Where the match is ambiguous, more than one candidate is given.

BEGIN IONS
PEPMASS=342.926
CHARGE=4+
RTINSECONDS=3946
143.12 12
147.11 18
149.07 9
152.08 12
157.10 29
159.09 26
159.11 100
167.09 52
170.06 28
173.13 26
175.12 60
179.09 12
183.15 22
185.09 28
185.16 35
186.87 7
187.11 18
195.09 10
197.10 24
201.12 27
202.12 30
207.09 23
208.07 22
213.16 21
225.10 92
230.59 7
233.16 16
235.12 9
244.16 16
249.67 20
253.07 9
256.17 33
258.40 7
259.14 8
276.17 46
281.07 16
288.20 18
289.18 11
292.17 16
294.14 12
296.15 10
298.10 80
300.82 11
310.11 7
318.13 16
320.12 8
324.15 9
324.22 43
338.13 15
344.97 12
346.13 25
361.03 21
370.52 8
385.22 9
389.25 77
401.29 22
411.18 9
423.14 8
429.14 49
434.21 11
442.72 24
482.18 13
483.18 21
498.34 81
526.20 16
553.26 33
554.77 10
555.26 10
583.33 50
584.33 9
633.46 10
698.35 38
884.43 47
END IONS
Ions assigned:
175.12 → y1 +R
276.17 → y2 +T
389.25 → y3 +I
583.33 → y4 +H(+57.02)
292.17 → y4 2+
698.35 → y5 +D
884.43 → y6 +W
442.72 → y6 2+
554.77 → y8 2+ +SH
259.14 → y2-NH3
434.21 → y6-NH3 2+
233.16 → a2
411.18 → internal-SHW
159.09 → immonium W
555.26 → y8 2+ iso1
Shortlist:
#1 FLSHWDH(+57.02)ITR (90%)
Mods: carbamidomethylation on H7; Molecular formula: C63H89N19O16; Theoretical neutral mass: 1367.6735 Da; Cleavages seen: 7 of 9; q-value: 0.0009; Order not fixed by the main ion series: F1-L2, S3-H4

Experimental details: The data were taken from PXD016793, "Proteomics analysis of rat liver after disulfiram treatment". Source organism: Rattus norvegicus. The enzyme used for digestion was trypsin. Acquisition details: instrument Q Exactive, fragmentation HCD.